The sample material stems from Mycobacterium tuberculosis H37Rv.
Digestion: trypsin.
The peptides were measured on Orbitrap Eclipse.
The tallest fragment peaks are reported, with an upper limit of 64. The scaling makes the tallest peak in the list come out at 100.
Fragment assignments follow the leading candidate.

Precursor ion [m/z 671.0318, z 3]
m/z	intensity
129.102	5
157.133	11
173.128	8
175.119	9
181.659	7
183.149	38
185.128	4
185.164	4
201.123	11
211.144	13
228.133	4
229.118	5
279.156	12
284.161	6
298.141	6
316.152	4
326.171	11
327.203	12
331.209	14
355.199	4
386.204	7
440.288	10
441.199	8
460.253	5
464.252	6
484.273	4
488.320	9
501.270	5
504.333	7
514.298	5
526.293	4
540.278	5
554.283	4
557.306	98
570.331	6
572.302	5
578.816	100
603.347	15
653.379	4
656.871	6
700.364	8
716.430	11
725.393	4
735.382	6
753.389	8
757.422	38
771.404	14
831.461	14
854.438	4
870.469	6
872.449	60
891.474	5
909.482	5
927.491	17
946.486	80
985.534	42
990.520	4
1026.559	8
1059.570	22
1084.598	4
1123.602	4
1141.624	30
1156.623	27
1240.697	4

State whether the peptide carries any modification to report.
None to report.

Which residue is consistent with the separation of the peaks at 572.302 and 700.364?
The spacing of 128.062 matches glutamine (Q), whose residue mass is 128.059.

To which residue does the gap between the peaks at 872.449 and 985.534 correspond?
Observed 113.085, residue mass 113.084, matched to leucine or isoleucine (L/I).

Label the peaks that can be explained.
175.119 = y1+ +R | 331.209 = y3+ +GV | 460.253 = y4+ +E | 557.306 = y5+ +P | 279.156 = y5++ | 757.422 = y7+ +SL | 872.449 = y8+ +D | 985.534 = y9+ +L | 1084.598 = y10+ +V | 1141.624 = y11+ +G | 1240.697 = y12+ +V | 201.123 = b2+ +VT | 501.270 = b6+ | 572.302 = b7+ +A | 700.364 = b8+ +Q | 771.404 = b9+ +A | 870.469 = b10+ +V | 927.491 = b11+ +G | 1026.559 = b12+ +V | 540.278 = y5-NH3+ | 854.438 = y8-H2O+ | 284.161 = b3-H2O+ | 355.199 = b4-H2O+ | 753.389 = b9-H2O+ | 909.482 = b11-H2O+ | 173.128 = a2+ | 183.149 = internal LP-CO | 211.144 = internal LP | 228.133 = internal AVG | 229.118 = internal LD | 298.141 = internal LDS-H2O | 316.152 = internal LDS | 327.203 = internal AVGV

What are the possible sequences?
VTTAGAAQAVGVLDSLPEGVR - 99%